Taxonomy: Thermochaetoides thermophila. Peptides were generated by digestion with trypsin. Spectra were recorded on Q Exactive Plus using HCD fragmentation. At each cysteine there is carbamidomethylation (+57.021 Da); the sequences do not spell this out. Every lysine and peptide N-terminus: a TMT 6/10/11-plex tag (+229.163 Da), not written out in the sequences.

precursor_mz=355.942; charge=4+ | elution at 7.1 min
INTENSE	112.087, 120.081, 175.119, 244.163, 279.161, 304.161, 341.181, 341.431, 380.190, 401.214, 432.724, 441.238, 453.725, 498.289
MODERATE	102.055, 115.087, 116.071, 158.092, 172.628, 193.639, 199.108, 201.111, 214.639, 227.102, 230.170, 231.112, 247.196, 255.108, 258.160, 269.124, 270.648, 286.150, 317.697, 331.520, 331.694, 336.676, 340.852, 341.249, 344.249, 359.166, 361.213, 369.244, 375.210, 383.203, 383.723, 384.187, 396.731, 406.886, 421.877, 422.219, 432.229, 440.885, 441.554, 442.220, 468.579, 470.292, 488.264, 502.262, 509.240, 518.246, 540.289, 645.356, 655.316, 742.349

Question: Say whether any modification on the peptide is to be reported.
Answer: No, none.

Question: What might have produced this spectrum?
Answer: REFSDRPER
Estimated probability: 0.99

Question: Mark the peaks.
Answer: {"immonium E": 102.055, "immonium R-NH3": 112.087, "immonium F": 120.081, "y1-NH3": 158.092, "y1": 175.119, "b1++": 193.639, "internal-PE-CO": 199.108, "y3++": 201.111, "internal-PE": 227.102, "tag ion": 230.170, "b2++": 258.160, "y4-NH3++": 270.648, "y4++": 279.161, "y2-H2O": 286.150, "y2": 304.161, "b3++": 331.694, "y5++": 336.676, "b6+++": 340.852, "internal-SDR": 359.166, "b4++": 375.210, "y6++": 380.190, "y3-H2O": 383.203, "y3-NH3": 384.187, "y3": 401.214, "b5++": 432.724, "y7++": 453.725, "b2-NH3": 498.289, "b6-NH3++": 502.262, "y8-H2O++": 509.240, "y8++": 518.246, "y4-NH3": 540.289, "b3-NH3": 645.356, "y5-NH3": 655.316, "y6-NH3": 742.349}

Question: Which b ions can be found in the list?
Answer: b1, b2, b3, b4, b5 and b6.

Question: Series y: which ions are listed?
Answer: y1, y2, y3, y4, y5, y6, y7 and y8.

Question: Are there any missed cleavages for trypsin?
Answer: The peptide has 1, after R1.

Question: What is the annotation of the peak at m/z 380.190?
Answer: Identity of m/z 380.190: y6++ - the last 6 residues (SDRPER), charge 2+.